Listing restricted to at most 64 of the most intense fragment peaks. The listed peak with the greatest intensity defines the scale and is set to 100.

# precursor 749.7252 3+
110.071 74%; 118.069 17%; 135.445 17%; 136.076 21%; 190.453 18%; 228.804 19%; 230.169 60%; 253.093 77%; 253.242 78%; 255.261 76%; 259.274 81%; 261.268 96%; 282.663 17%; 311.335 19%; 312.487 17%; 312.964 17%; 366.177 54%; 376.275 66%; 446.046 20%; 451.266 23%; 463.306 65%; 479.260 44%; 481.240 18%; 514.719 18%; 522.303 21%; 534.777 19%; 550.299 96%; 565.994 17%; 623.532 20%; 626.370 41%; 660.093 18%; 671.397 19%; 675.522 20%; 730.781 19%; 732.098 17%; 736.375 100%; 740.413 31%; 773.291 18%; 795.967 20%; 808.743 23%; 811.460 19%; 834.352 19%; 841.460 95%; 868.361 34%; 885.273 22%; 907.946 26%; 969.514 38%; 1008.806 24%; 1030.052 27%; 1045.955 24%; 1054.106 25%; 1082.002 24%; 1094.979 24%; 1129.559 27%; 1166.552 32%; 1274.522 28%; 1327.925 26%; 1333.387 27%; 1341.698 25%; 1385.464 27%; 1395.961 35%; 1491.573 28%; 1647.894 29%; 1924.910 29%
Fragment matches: y1 +K(tmt) (376.275), y2 +S (463.306), y3 +Y (626.370), y4 +N (740.413), y5 +T (841.460), y6 +Q (969.514), b2 +HD (253.093), b3 +I (366.177), b4 +L (479.260), b5 +A (550.299), b6 +W (736.375), a4 (451.266), a5 (522.303), imm(H) (110.071), imm(Y) (136.076), intact tag (230.169)
Likeliest peptide: HDILAWLNDSIQTNYSK(tmt), firm, 99%
Error: +0.1 ppm; Share of listed intensity explained: 41%; Bonds covered: 11 of 16; Protein match: Microtubule-associated protein RP/EB family member 1 (MGAL_10B003077, A0A8B6D1I6); Position in protein: 18-34; Measured neutral mass: 2246.154 Da; Order not fixed by the main ion series: H1-D2, L7-I11

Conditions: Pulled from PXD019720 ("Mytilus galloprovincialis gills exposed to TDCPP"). Derived from Mytilus galloprovincialis. Protease: trypsin. Data acquired on LTQ Orbitrap Elite.